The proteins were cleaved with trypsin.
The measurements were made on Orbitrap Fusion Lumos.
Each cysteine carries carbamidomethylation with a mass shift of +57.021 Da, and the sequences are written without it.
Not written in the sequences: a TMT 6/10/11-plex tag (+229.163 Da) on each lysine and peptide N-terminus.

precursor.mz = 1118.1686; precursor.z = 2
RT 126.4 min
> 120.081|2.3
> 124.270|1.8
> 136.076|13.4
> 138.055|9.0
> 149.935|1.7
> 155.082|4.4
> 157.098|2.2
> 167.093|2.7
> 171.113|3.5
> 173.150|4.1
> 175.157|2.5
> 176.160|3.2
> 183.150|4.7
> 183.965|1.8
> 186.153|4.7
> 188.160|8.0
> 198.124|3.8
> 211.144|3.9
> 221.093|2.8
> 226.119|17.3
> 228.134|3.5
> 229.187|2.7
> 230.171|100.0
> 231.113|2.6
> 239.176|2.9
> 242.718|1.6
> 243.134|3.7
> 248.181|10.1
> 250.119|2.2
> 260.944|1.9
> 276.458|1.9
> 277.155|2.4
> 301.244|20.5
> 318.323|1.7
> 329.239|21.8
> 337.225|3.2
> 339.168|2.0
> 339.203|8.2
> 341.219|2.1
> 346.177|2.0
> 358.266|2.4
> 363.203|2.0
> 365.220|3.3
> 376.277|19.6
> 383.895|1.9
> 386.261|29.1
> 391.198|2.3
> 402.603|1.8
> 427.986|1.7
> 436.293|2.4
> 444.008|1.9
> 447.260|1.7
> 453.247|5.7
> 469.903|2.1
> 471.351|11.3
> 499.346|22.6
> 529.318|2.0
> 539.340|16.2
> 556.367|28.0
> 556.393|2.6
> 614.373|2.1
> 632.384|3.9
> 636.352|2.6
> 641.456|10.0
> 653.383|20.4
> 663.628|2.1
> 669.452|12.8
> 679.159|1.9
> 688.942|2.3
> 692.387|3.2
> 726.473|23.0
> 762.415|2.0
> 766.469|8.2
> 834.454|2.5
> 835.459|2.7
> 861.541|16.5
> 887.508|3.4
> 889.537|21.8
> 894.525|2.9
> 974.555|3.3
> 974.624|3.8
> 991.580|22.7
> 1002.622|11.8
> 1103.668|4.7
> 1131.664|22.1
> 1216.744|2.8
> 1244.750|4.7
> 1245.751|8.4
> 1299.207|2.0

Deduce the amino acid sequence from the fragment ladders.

With a charge of 2+, the precursor at m/z 1118.1686 amounts to 2234.323 Da as a neutral molecule.

y-ion ladder, read starting at the C-terminus, from H2O plus a proton (19.018):
y1 376.277: +357.259 = K(+229.16)
y2 539.340: +163.063 = Y
y3 653.383: +114.043 = N
y4 766.469: +113.086 = L/I
y5 894.525: +128.056 = Q
y6 991.580: +97.055 = P
From the end of the y ladder to the whole peptide (MH+): 1243.75 = a gap of unknown composition

We read the b series from the N-terminus, starting from a proton (1.007):
b1 329.239: +328.232 = V with the terminal +229.16
b2 386.261: +57.022 = G
b3 499.346: +113.085 = L/I
b4 556.367: +57.021 = G
b5 669.452: +113.085 = L/I
b6 726.473: +57.021 = G
b7 889.537: +163.064 = Y
b8 1002.622: +113.085 = L/I
b9 1131.664: +129.042 = E
b10 1244.750: +113.086 = L/I

Peptide: VGLGLGYLELPQINYK | calculated mass: 2234.308 Da. Telling L from I takes more than these masses.

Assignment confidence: secure
Fragment matches: immonium Y = 136.076, internal GL = 171.113, internal LP-CO = 183.150, internal PQ-CO = 198.124, internal LP = 211.144, internal GY = 221.093, internal PQ = 226.119, internal IN = 228.134, tag ion = 230.171, internal LE = 243.134, internal YL = 277.155, a1 = 301.244, b1 = 329.239, internal LPQ = 339.203, internal GLGL = 341.219, a2 = 358.266, y1 = 376.277, b2 = 386.261, internal INY = 391.198, internal LGYL = 447.260, internal PQIN = 453.247, a3 = 471.351, b3 = 499.346, y2 = 539.340, b4 = 556.367, y3-NH3 = 636.352, a5 = 641.456, y3 = 653.383, b5 = 669.452, b6 = 726.473, y4 = 766.469, a7 = 861.541, b7 = 889.537, y5 = 894.525, y6-NH3 = 974.555, a8 = 974.624, y6 = 991.580, b8 = 1002.622, a9 = 1103.668, b9 = 1131.664, b10 = 1244.750